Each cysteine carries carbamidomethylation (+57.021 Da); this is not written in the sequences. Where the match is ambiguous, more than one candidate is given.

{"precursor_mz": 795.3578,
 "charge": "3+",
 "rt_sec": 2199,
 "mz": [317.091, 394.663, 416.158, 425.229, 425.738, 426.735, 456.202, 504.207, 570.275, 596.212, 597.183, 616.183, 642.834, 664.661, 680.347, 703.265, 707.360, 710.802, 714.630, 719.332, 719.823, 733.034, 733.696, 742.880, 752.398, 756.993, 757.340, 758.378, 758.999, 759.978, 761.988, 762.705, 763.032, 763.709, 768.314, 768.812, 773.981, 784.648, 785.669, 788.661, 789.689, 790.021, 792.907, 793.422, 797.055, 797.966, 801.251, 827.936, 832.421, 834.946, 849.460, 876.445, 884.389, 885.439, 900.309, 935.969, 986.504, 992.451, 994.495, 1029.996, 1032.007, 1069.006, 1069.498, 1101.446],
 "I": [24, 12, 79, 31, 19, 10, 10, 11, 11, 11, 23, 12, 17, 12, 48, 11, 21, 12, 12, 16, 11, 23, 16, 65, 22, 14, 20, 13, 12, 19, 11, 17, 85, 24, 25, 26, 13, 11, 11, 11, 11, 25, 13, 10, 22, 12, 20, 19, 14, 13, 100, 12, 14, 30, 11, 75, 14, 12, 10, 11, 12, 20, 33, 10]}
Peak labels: 317.091 b_3-H3PO4 | 416.158 b_4-H3PO4 | 425.229 y_9++ | 597.183 b_5-H2O | 642.834 y_13++ | 703.265 b_7-H3PO4 | 707.360 y_14++ | 719.332 b_14-H3PO4++ | 742.880 y_15++ | 752.398 y_8 | 762.705 parent-H3PO4+++ | 768.314 b_14++ | 768.812 b_14++ isotope | 789.689 parent-NH3+++ | 790.021 parent-NH3+++ isotope | 801.251 b_7 | 827.936 y_17++ | 832.421 y_9-NH3 | 849.460 y_9 | 876.445 y_18-H2O++ | 885.439 y_18++ | 900.309 b_8 | 935.969 y_19++ | 992.451 b_20-H3PO4++ | 1069.006 y_21++ | 1069.498 y_21++ isotope
Suggested sequence: SCS(ph)VTDAVAEQGHLPPPSAPAGR, 50% or S(ph)CSVTDAVAEQGHLPPPSAPAGR, 50%
From protein: E3 ubiquitin-protein ligase NEDD4-like (NEDD4L, Q96PU5) | Residues: 340-362 | Organism: Homo sapiens | Measured neutral mass: 2383.052 Da

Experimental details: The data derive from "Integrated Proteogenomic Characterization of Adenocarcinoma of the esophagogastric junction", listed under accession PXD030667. The biological source of the sample is Homo sapiens. Digested with trypsin. The data come from autoflex.